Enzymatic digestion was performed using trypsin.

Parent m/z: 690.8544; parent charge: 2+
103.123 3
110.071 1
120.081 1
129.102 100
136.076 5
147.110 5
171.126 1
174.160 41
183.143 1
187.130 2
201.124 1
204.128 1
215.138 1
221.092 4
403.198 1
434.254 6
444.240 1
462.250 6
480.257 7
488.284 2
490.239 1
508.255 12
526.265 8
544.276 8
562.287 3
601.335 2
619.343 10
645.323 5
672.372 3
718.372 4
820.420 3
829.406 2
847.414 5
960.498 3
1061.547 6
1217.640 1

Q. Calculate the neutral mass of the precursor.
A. From (m/z − 1.00728) × 2 we get 1379.694 Da.

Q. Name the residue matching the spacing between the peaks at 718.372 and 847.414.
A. The residue matching the gap of 129.042 is glutamate (E), residue mass 129.043.

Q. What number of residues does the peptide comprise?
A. Its length is 13 residues.

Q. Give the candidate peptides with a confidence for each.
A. YGVTLETEGNLGK - firm

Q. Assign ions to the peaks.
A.
m/z 129.10: y1-H2O
m/z 136.08: immonium Y
m/z 221.09: b2
m/z 403.20: b4-H2O
m/z 488.28: y5
m/z 645.32: b6-H2O
m/z 718.37: y7
m/z 829.41: y8-H2O
m/z 847.41: y8
m/z 960.50: y9
m/z 1061.55: y10
m/z 1217.64: y12

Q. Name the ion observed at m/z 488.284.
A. m/z 488.284 = y5; the last 5 residues (GNLGK), charge 1+.

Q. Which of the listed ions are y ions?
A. y5, y7, y8, y9, y10 and y12.

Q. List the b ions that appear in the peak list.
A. b2.